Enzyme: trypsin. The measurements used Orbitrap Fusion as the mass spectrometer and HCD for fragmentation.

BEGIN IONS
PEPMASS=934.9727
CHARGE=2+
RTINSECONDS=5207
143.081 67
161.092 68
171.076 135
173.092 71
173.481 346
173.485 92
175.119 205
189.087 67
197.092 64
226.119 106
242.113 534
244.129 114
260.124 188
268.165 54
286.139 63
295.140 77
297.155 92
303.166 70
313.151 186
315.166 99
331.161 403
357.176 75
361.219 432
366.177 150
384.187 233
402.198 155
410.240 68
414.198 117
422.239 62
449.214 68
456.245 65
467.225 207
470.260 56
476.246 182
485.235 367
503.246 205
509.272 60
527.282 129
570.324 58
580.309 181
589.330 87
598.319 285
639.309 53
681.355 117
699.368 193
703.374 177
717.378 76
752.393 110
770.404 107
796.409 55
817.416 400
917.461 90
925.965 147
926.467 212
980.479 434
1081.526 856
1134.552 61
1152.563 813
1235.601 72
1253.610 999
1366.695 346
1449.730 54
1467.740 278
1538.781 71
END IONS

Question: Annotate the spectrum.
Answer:
y1 175.119
y3 361.219
y4 476.246
y5 589.330
y6 703.374
y7 817.416
y8 980.479
y9 1081.526
y10 1152.563
y11 1253.610
y12 1366.695
y13 1467.740
y14 1538.781
b2 189.087
b3 260.124
b4 331.161
b5 402.198
b6 503.246
b8 717.378
y10-H2O 1134.552
y11-H2O 1235.601
y13-H2O 1449.730
y15-H2O(2+) 796.409
b2-H2O 171.076
b3-H2O 242.113
b4-H2O 313.151
b5-H2O 384.187
b6-H2O 485.235
b7-H2O 598.319
b8-H2O 699.368
b9-H2O 770.404
a2 161.092
a4 303.166
precursor-H2O(2+) 925.965
AA internal 143.081
TA internal 173.092
TAA-H2O internal 226.119
TAA internal 244.129
TAAA internal 315.166
precursor-H2O(2+) iso1 926.467

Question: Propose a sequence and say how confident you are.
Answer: STAAATLTATYNNLDSVR
Certainty: 99%

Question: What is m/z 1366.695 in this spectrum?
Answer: Ion: y12. m/z: 1366.695. Corresponds to the last 12 residues (LTATYNNLDSVR), charge 1+.

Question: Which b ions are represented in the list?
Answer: b2, b3, b4, b5, b6 and b8.

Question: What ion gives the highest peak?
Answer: Assignment for m/z 1253.610: y11, i.e. the last 11 residues (TATYNNLDSVR), charge 1+.